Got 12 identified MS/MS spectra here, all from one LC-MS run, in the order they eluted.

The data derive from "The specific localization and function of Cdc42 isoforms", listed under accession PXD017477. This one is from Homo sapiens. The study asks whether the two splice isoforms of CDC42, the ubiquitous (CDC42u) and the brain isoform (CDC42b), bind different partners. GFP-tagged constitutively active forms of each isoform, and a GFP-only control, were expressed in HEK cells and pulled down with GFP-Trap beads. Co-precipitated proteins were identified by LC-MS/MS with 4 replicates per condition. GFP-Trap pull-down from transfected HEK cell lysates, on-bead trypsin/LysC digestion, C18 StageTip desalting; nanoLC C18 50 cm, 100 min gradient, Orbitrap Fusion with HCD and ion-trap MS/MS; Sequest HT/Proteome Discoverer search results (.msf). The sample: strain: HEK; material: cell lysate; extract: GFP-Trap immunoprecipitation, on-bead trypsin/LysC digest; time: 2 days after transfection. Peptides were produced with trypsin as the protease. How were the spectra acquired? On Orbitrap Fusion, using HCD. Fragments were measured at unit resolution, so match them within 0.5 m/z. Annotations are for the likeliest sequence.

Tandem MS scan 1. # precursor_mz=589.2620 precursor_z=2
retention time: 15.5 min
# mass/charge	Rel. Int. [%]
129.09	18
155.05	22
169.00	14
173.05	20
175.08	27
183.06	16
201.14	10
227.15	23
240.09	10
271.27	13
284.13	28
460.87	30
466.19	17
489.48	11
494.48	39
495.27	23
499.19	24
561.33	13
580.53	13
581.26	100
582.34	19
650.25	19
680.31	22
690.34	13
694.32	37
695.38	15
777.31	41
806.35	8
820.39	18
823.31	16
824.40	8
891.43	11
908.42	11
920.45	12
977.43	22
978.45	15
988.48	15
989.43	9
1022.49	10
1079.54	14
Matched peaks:
- a2, 173.05
- y1, 175.08
- b2-H2O, 183.06
- b2, 201.14
- b3-H2O, 240.09
- y8++, 460.87
- b5-H2O, 466.19
- y9++, 489.48
- precursor-H2O++, 580.53
- y5, 581.26
- y5 isotope, 582.34
- y6, 694.32
- y6 isotope, 695.38
- y7-NH3, 806.35
- y7, 823.31
- y7 isotope, 824.40
- y8, 920.45
- y9, 977.43
- y9 isotope, 978.45
Peptide: EAGPELSSECR
Reliability: highly likely, 90%
Other contenders: none
Organism: Homo sapiens
Precursor neutral mass: 1176.509 Da

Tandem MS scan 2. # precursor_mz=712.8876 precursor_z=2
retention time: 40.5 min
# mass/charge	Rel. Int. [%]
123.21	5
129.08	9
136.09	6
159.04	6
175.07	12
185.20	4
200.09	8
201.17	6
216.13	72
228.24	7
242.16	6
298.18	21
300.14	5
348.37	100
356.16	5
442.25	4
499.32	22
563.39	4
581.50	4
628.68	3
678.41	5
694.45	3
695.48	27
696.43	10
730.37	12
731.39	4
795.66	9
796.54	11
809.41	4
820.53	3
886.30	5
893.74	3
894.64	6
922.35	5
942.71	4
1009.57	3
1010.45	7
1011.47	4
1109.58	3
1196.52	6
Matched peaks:
- y1, 175.07
- b3, 300.14
- y6++, 348.37
- y4, 442.25
- b5-NH3, 499.32
- y10++, 563.39
- y5-NH3, 581.50
- y6-NH3, 678.41
- y6, 695.48
- y6 isotope, 696.43
- b7, 730.37
- b7 isotope, 731.39
- b8-H2O, 809.41
Peptide: LGELCVDPRPAVR
Reliability: highly likely, 90%
Other contenders: none
Organism: Homo sapiens
Precursor neutral mass: 1423.761 Da

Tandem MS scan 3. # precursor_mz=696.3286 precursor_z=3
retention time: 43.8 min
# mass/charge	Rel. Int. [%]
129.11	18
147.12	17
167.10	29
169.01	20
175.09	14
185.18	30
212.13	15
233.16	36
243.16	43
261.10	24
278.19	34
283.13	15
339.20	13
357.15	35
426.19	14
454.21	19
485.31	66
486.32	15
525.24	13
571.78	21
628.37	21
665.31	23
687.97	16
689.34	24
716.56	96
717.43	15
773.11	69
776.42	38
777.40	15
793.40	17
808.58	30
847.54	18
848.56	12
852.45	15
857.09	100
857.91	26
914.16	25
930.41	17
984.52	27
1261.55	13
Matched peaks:
- y1-H2O, 129.11
- y1, 147.12
- a2, 233.16
- b2-H2O, 243.16
- b2, 261.10
- y2, 278.19
- b3-H2O or b7++, 357.15
- b4-H2O, 454.21
- b5-H2O, 525.24
- y16+++, 571.78
- a6, 628.37
- y6, 665.31
- y12++, 687.97
- y13++, 716.56
- y14++, 773.11
- y7-NH3, 776.42
- y7-NH3 isotope, 777.40
- y7, 793.40
- y15++, 808.58
- y16++, 857.09
- y17++, 914.16
- y8, 930.41
- y11, 1261.55
Peptide: EMNPALGIDCLHKGTNDMK
Reliability: highly likely, 90%
Other contenders: none
Organism: Homo sapiens
Precursor neutral mass: 2085.964 Da

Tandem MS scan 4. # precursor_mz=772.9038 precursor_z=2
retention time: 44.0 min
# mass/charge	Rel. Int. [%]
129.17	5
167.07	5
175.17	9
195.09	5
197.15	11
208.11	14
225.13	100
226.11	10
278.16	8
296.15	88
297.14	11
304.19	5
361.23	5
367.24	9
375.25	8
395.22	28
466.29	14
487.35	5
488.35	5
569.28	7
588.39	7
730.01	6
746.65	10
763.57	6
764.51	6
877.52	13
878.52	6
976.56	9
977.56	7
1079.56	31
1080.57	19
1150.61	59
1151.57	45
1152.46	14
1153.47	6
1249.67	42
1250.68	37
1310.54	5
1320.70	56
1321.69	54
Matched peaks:
- y1, 175.17
- a2, 197.15
- b2-NH3, 208.11
- b2, 225.13
- b3-H2O, 278.16
- b3, 296.15
- a4, 367.24
- y3, 375.25
- b4, 395.22
- b5, 466.29
- y4, 488.35
- b6, 569.28
- y6, 763.57
- y7, 877.52
- y7 isotope, 878.52
- y8, 976.56
- y8 isotope, 977.56
- y9, 1079.56
- y9 isotope, 1080.57
- y10, 1150.61
- y10 isotope, 1151.57
- y11, 1249.67
- y11 isotope, 1250.68
- y12, 1320.70
- y12 isotope, 1321.69
Peptide: SHAVACVNQFIISR
Reliability: highly likely, 90%
Other contenders: none
Organism: Homo sapiens
Precursor neutral mass: 1543.793 Da

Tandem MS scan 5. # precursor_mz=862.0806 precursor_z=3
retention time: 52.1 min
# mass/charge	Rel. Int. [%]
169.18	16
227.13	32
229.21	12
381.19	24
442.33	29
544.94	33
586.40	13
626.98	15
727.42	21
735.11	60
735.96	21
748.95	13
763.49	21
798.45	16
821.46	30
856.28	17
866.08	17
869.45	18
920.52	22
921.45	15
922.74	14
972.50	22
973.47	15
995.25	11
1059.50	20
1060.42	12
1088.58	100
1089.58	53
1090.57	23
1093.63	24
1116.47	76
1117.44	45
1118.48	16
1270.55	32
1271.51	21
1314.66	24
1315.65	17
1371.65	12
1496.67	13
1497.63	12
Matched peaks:
- b2-NH3, 227.13
- y2-NH3, 229.21
- y4, 442.33
- y10++, 544.94
- b15-H2O++, 626.98
- b8, 727.42
- y14++, 735.11
- b17++, 748.95
- y15++, 763.49
- b9, 798.45
- y7, 821.46
- precursor-H2O+++, 856.28
- b10, 869.45
- y8, 920.52
- y8 isotope, 921.45
- b11, 972.50
- b11 isotope, 973.47
- b12, 1059.50
- b12 isotope, 1060.42
- y10, 1088.58
- y10 isotope, 1089.58
- b13, 1116.47
- b13 isotope, 1117.44
- b15, 1270.55
- b15 isotope, 1271.51
- y12, 1314.66
- y12 isotope, 1315.65
- y13, 1371.65
- b17, 1496.67
- b17 isotope, 1497.63
Peptide: SRPNASGGAACSGPGPEPAVFCEPVVK
Reliability: highly likely, 90%
Other contenders: none
Organism: Homo sapiens
Precursor neutral mass: 2583.220 Da

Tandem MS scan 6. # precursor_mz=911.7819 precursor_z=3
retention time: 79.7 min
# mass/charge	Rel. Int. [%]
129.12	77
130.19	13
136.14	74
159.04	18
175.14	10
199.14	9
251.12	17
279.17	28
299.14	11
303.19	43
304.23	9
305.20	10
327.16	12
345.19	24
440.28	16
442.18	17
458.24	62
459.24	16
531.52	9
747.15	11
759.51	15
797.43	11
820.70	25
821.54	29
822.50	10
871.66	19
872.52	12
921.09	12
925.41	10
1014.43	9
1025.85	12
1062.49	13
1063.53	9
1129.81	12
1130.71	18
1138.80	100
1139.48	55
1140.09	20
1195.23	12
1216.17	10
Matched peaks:
- imm Y, 136.14
- y1, 175.14
- b2-H2O, 199.14
- y2, 303.19
- b3-H2O, 327.16
- b3, 345.19
- b4-H2O, 440.28
- b4, 458.24
- b4 isotope, 459.24
- y12++ or y18+++, 759.51
- y6, 797.43
- y7, 925.41
- y16++, 1025.85
- y8, 1062.49
- y8 isotope, 1063.53
- y18++, 1138.80
- y19++, 1195.23
- b20++, 1216.17
Peptide: SEKIPEYQQLLNDIHQCYLDQR
Reliability: highly likely, 90%
Other contenders: none
Organism: Homo sapiens
Precursor neutral mass: 2732.324 Da

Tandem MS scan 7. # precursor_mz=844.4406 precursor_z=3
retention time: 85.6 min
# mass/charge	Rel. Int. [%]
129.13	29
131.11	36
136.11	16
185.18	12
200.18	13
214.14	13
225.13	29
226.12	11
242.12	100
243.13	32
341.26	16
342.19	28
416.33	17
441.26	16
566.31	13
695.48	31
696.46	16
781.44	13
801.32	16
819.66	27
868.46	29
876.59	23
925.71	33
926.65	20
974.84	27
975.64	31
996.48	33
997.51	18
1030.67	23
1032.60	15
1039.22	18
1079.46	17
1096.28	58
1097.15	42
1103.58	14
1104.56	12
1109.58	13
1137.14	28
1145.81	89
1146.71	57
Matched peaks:
- y1-H2O, 129.13
- a2, 214.14
- b2-NH3, 225.13
- b2, 242.12
- b3, 341.26
- y3, 416.33
- b5-NH3, 566.31
- y6 or b7, 781.44
- y13++, 819.66
- y7, 868.46
- y15++, 925.71
- y16++, 974.84
- y8, 996.48
- y8 isotope, 997.51
- y17++, 1039.22
- y18++, 1096.28
- y9, 1109.58
- y19++, 1145.81
Peptide: LQVNQVVIHEDFIQSCFDRLK
Reliability: highly likely, 90%
Other contenders: none
Organism: Homo sapiens
Precursor neutral mass: 2530.300 Da

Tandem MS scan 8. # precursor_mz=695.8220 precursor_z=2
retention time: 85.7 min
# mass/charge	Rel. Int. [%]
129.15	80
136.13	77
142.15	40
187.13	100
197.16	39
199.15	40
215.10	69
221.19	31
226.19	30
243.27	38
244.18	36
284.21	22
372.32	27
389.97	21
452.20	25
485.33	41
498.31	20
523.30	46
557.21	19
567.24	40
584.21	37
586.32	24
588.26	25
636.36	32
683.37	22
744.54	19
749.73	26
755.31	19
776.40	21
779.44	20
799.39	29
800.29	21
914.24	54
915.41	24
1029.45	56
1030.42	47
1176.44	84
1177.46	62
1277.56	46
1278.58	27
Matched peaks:
- y1-H2O, 129.15
- imm Y, 136.13
- a2, 187.13
- b2-H2O, 197.16
- b2, 215.10
- y4, 452.20
- y5, 523.30
- y6, 636.36
- b6, 755.31
- y7, 799.39
- y8, 914.24
- y8 isotope, 915.41
- y9, 1029.45
- y10, 1176.44
- y10 isotope, 1177.46
- y11, 1277.56
- y11 isotope, 1278.58
Peptide: ITFDDYIACCVK
Reliability: highly likely, 90%
Other contenders: none
Organism: Homo sapiens
Precursor neutral mass: 1389.629 Da

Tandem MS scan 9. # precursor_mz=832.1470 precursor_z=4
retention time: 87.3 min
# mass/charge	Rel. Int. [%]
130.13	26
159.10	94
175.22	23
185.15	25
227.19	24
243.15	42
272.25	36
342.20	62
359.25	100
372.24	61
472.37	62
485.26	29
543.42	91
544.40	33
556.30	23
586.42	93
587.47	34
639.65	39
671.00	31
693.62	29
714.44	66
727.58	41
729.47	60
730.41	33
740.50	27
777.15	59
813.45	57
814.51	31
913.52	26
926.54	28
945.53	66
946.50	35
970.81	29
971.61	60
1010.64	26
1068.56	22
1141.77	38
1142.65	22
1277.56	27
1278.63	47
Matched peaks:
- imm W, 159.10
- y1, 175.22
- b2, 243.15
- y2, 272.25
- y3-NH3, 342.20
- y3, 359.25
- b3, 372.24
- y4, 472.37
- b4, 485.26
- y5, 543.42
- y5 isotope, 544.40
- b12++, 671.00
- y12++, 693.62
- b13++, 727.58
- y6, 729.47
- y6 isotope, 730.41
- b14++, 777.15
- y7-NH3, 813.45
- y7-NH3 isotope, 814.51
- b16++, 913.52
- y8, 945.53
- y8 isotope, 946.50
- b17++, 970.81
- b18-H2O++, 1010.64
- b20++, 1141.77
Peptide: NQEIPHKGAFCDLVWSDPEDVDTWAISPR
Reliability: highly likely, 90%
Other contenders: none
Organism: Homo sapiens
Precursor neutral mass: 3324.559 Da

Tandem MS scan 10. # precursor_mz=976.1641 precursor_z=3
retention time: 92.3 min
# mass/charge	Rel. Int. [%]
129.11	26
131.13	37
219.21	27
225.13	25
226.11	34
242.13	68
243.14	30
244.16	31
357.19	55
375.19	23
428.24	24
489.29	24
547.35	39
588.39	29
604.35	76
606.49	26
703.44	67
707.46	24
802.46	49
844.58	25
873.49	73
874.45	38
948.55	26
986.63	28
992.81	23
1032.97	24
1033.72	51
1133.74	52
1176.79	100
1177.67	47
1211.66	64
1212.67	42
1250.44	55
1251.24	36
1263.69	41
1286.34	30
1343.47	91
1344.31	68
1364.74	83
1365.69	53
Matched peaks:
- y1-H2O, 129.11
- b2-NH3, 225.13
- b2, 242.13
- b3, 357.19
- b7++, 375.19
- b4, 428.24
- y6, 547.35
- y7, 604.35
- y13++, 606.49
- y8, 703.44
- y9, 802.46
- b8-H2O, 844.58
- y10, 873.49
- y10 isotope, 874.45
- y11, 986.63
- y21++, 1032.97
- y24++, 1176.79
- y13, 1211.66
- y13 isotope, 1212.67
- y25++, 1250.44
- y27++, 1343.47
Peptide: LQDAFSSIGQSCHLDLPQIAVVGGQSAGK
Reliability: highly likely, 90%
Other contenders: none
Organism: Homo sapiens
Precursor neutral mass: 2925.470 Da

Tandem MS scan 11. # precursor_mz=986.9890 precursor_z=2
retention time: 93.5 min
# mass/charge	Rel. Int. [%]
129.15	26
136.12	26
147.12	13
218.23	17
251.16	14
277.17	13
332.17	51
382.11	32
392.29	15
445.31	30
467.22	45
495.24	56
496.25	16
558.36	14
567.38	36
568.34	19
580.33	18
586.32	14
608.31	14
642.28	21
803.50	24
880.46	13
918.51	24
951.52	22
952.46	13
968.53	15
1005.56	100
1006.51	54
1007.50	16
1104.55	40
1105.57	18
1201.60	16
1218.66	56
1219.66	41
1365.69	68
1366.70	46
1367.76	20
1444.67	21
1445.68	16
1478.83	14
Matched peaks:
- y1-H2O, 129.15
- imm Y, 136.12
- y1, 147.12
- y2, 218.23
- b3, 332.17
- y4, 445.31
- a4, 467.22
- b4, 495.24
- b4 isotope, 496.25
- y5, 558.36
- a5, 580.33
- b5, 608.31
- y8, 803.50
- y9, 918.51
- b8-NH3, 951.52
- b8-NH3 isotope, 952.46
- b8, 968.53
- y10, 1005.56
- y10 isotope, 1006.51
- y11, 1104.55
- y11 isotope, 1105.57
- y12-NH3, 1201.60
- y12, 1218.66
- y12 isotope, 1219.66
- y13, 1365.69
- y13 isotope, 1366.70
- y14, 1478.83
Peptide: ICDYLFNVSDSSALNLAK
Reliability: highly likely, 90%
Other contenders: none
Organism: Homo sapiens
Precursor neutral mass: 1971.963 Da

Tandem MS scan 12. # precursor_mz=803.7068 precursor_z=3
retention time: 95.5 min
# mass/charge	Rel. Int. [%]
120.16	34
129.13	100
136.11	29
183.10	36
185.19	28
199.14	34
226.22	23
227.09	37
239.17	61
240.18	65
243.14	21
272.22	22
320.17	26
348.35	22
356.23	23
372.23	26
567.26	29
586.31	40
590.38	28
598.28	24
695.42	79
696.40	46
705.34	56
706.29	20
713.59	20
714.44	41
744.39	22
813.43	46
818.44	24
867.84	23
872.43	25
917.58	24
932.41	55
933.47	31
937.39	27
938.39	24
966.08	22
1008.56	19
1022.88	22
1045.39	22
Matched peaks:
- imm F, 120.16
- y2, 272.22
- b3, 320.17
- y5, 590.38
- y6, 705.34
- y6 isotope, 706.29
- y7, 818.44
- y8, 932.41
- y8 isotope, 933.47
- y18++ or y9, 1045.39
Peptide: TAFLAEDFNPEEINLDCTNPR
Reliability: highly likely, 90%
Other contenders: none
Organism: Homo sapiens
Precursor neutral mass: 2408.099 Da